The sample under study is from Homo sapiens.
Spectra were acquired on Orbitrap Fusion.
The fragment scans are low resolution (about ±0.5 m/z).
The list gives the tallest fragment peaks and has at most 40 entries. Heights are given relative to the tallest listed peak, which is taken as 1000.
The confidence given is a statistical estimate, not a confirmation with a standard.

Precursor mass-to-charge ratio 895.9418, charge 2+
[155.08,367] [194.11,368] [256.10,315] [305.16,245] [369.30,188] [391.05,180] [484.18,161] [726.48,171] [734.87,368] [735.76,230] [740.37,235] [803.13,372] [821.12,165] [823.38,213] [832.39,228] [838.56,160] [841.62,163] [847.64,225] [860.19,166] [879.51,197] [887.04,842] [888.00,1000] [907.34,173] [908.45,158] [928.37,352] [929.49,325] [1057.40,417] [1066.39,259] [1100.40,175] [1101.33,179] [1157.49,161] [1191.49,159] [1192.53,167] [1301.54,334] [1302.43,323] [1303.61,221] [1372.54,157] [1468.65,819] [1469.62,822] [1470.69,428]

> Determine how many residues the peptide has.
18 residues in total.

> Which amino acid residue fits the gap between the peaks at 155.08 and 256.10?
Spacing 101.02 -> threonine (T), residue mass 101.05.

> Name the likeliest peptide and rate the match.
1. EGK[Label:13C(6)15N(2)]PGGTVESGNGEDLTK[Label:13C(6)15N(2)] [high]

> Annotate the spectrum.
- 155.08: y(1)
- 256.10: y(2)
- 305.16: b(3)-H2O
- 369.30: y(3)
- 484.18: y(4)
- 734.87: y(15)++
- 803.13: y(16)++
- 823.38: y(8)-H2O
- 887.04: p-H2O++
- 928.37: y(9)
- 1057.40: y(10)
- 1468.65: y(15)
- 1469.62: y(15) 13C

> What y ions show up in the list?
y1, y2, y3, y4, y9, y10, y15 and y16.

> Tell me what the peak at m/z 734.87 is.
The signal at m/z 734.87 corresponds to y(15)++, namely the last 15 residues (PGGTVESGNGEDLTK), charge 2+.